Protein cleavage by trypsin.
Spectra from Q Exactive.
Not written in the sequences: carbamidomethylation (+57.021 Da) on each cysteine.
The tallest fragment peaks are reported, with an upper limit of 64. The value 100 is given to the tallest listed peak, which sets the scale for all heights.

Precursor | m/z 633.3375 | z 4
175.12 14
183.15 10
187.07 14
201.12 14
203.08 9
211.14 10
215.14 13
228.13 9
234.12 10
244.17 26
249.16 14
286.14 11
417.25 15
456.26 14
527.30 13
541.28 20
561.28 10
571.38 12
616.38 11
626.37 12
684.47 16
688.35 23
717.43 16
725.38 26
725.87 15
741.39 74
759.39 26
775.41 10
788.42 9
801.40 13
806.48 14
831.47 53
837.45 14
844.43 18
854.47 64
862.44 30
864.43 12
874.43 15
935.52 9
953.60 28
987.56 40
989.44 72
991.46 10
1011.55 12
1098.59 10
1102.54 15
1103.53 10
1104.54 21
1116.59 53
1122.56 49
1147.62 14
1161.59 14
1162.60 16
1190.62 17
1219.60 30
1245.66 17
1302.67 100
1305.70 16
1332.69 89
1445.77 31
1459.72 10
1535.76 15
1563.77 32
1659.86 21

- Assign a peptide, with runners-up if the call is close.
  #1 KNNVAVDIINFGEEGVNTAKLER: very high, 99%

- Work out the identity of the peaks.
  {"y1": 175.12, "internal GE": 187.07, "internal IN": 228.13, "internal AVD": 286.14, "y3": 417.25, "b4": 456.26, "b5": 527.30, "y5": 616.38, "b6": 626.37, "y6": 717.43, "y13(2+)": 725.38, "b7": 741.39, "y22(3+)": 801.40, "y7": 831.47, "b8-17": 837.45, "b8": 854.47, "y9": 987.56, "y10-18": 1098.59, "y10": 1116.59, "y11": 1245.66, "y12": 1302.67, "y14": 1563.77, "y15-17": 1659.86}

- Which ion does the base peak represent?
  It is y12 at m/z 1302.67: the last 12 residues (GEEGVNTAKLER), charge 1+.